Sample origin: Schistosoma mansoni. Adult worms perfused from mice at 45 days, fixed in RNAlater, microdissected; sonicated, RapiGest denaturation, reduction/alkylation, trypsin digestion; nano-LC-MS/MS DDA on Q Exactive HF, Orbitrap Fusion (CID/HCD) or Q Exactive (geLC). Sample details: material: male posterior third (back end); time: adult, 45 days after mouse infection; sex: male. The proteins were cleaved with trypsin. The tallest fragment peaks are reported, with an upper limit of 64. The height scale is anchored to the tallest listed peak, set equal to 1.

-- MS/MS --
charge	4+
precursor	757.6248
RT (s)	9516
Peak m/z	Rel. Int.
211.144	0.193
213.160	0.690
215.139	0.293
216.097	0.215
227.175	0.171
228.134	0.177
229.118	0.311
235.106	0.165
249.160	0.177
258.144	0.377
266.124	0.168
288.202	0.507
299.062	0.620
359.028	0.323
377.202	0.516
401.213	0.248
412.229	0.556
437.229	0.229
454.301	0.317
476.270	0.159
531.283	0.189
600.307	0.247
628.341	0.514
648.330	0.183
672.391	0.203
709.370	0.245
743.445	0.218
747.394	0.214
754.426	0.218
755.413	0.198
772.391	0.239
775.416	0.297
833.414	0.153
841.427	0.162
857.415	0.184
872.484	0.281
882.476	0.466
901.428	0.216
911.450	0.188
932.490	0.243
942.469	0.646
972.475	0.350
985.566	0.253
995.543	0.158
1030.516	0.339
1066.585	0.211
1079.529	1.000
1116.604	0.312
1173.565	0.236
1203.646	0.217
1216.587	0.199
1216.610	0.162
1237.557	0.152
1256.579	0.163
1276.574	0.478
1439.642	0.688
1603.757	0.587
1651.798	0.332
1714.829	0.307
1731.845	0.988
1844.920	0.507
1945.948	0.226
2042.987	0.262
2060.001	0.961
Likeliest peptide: VLYPLHYHVWNNDYM[Oxidation]ALDELLHQK (0.90)
Calculated mass: 3026.4749 Da | Precursor mass error: -1.6 ppm | Share of listed intensity explained: 11% | Backbone bonds with an ion: 5 of 23 | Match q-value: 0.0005 | Protein's organism: Schistosoma mansoni | Measured neutral mass: 3026.470 Da | Residues the ladder does not order: V1-L2, Y3-D13, Y14-M15, L17-L21, H22-K24
Peak labels: {"b2": 213.160, "y2-NH3": 258.144, "y3": 412.229, "y8": 995.543, "y9": 1066.585, "b13": 1651.798}
Further peaks fit a co-eluting peptide: LVNTLQADADRLEDELVTEK, 3+, precursor 758.06. Ions: y3 377.202, y4 476.270, y15 1731.845, y16 1844.920, y18 2060.001